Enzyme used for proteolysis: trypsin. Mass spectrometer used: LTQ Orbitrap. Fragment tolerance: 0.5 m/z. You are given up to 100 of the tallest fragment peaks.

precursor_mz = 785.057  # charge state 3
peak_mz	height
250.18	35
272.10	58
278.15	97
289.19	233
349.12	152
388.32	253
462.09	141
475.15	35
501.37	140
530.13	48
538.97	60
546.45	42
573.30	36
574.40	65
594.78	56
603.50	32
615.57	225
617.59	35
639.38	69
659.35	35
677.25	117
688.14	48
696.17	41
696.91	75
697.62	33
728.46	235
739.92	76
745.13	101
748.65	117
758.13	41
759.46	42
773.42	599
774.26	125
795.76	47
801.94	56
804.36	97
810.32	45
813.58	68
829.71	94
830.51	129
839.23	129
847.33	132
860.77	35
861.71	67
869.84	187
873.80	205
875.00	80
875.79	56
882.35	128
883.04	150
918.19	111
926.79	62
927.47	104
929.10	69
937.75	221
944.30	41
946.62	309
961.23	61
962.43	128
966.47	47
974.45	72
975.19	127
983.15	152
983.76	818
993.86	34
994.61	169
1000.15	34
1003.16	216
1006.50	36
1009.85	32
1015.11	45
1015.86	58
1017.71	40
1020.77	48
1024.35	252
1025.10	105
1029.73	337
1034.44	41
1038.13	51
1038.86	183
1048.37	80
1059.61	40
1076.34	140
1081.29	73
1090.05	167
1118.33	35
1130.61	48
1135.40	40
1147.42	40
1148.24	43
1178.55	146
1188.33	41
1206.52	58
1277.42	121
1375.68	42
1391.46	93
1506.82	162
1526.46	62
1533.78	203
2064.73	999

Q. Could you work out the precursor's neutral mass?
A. Using (m/z − 1.00728) × 3, the mass is 2352.149 Da.

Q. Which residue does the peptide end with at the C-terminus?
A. The residue is arginine (R).

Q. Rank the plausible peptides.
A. NYALQSGLNSSAANSM[Oxidation]LNLVNR, probability 99%

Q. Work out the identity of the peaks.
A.
  289.19 y2
  388.32 y3
  501.37 y4
  615.57 y5
  728.46 y6
  962.43 y8
  1076.34 y9
  538.97 y9^2+
  1147.42 y10
  574.40 y10^2+
  1506.82 y14
  810.32 y15^2+
  839.23 y16^2+
  882.35 y17^2+
  946.62 y18^2+
  1003.16 y19^2+
  1038.86 y20^2+
  278.15 b2
  349.12 b3
  462.09 b4
  677.25 b6
  847.33 b8
  1048.37 b10
  1135.40 b11
  1206.52 b12
  1277.42 b13
  639.38 b13^2+
  1391.46 b14
  739.92 b15^2+
  813.58 b16^2+
  869.84 b17^2+
  983.76 b19^2+
  2064.73 b20
  1090.05 b21^2+
  272.10 y2-17
  1059.61 y9-17
  1130.61 y10-17
  1375.68 y13-17
  745.13 y14-18^2+
  937.75 y18-18^2+
  1029.73 y20-18^2+
  573.30 b5-17
  659.35 b6-18
  594.78 b12-18^2+
  804.36 b16-18^2+
  918.19 b18-18^2+
  974.45 b19-18^2+
  1024.35 b20-18^2+
  250.18 a2
  873.80 y17-18^2+ or y17-17^2+

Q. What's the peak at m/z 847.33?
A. m/z: 847.33 | Ion: b8 | Description: the first 8 residues (NYALQSGL), charge 1+

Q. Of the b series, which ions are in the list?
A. b2, b3, b4, b6, b8, b10, b11, b12, b13, b14, b15, b16, b17, b19, b20 and b21.

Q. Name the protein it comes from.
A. Major ampullate spidroin 3B variant 3 (MaSp3B3, A0A8X6WIM3), residues 2723 to 2744.